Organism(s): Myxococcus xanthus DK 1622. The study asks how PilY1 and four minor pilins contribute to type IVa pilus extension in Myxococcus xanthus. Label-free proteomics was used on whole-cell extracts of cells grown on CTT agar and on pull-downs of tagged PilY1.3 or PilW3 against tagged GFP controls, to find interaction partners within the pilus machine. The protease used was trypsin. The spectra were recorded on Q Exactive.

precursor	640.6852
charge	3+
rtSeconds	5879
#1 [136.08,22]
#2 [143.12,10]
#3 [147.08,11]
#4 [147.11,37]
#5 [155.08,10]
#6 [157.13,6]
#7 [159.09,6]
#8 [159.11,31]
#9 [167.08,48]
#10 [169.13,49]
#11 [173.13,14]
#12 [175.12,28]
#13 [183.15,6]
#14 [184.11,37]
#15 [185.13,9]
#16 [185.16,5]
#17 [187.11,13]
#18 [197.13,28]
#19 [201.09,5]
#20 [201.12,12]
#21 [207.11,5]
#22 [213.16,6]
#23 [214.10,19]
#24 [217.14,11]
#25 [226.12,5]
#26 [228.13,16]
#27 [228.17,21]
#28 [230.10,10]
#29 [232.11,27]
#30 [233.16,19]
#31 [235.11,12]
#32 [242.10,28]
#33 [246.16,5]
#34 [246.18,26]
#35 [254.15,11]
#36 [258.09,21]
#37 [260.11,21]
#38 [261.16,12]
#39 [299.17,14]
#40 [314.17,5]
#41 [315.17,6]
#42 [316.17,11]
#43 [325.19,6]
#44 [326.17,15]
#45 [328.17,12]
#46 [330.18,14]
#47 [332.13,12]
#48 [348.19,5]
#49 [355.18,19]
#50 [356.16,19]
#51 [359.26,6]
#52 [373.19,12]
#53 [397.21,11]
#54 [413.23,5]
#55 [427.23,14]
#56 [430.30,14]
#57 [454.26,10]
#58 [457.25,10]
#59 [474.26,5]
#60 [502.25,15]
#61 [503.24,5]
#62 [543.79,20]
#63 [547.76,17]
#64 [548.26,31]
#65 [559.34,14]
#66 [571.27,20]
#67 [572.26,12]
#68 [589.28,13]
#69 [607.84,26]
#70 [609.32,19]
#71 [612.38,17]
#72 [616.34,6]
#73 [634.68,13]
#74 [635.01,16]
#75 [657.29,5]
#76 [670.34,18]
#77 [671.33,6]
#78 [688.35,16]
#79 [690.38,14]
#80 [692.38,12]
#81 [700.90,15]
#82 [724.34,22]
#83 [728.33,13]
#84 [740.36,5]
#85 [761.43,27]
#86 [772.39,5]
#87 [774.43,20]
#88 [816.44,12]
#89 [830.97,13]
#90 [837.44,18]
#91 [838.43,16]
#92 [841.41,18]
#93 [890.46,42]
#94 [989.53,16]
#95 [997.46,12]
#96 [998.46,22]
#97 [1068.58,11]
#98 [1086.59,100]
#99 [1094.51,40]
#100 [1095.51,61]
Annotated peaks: y(1)+ +K at 147.11; y(2)+ +V at 246.18; y(3)+ +L at 359.26; y(4)+ +A at 430.30; y(5)+ +E at 559.34; y(6)+ +M at 690.38; y(7)+ +A at 761.43; y(8)+ +E at 890.46; y(9)+ +V at 989.53; y(10)+ +P at 1086.59; y(10)++ at 543.79; y(11)++ +K at 607.84; y(13)++ +SV at 700.90; y(14)++ +F at 774.43; y(15)++ +L at 830.97; b(2)+ +QM at 260.11; b(3)+ +L at 373.19; y(2)-H2O+ at 228.17; y(10)-H2O+ at 1068.58; y(13)-NH3++ at 692.38; b(2)-H2O+ at 242.10; b(3)-H2O+ at 355.18; b(3)-NH3+ at 356.16; b(4)-H2O+ at 502.25; b(4)-NH3+ at 503.24; b(5)-H2O+ at 589.28; b(6)-H2O+ at 688.35; b(7)-H2O+ at 816.44; b(8)-H2O++ at 457.25; b(14)-H2O++ at 772.39; a(2)+ at 232.11; precursor-H2O+++ at 634.68; precursor-NH3+++ at 635.01; internal EAL at 314.17; internal PVE at 326.17; internal LFS-H2O at 330.18; internal EAM at 332.13; internal LFS at 348.19; internal PVEA at 397.21; internal KPVE at 454.26; internal PVEAME at 657.29
What it could be:
#1 QMLFSVKPVEAMEALVK [secure, 99%]
Mods: none
Molecular formula: C87H146N20O24S2
Backbone bonds with an ion: 14 of 16
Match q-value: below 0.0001
Taxon: Myxococcus xanthus
Measured neutral mass: 1919.034 Da
Order not fixed by the main ion series: Q1-M2, S5-V6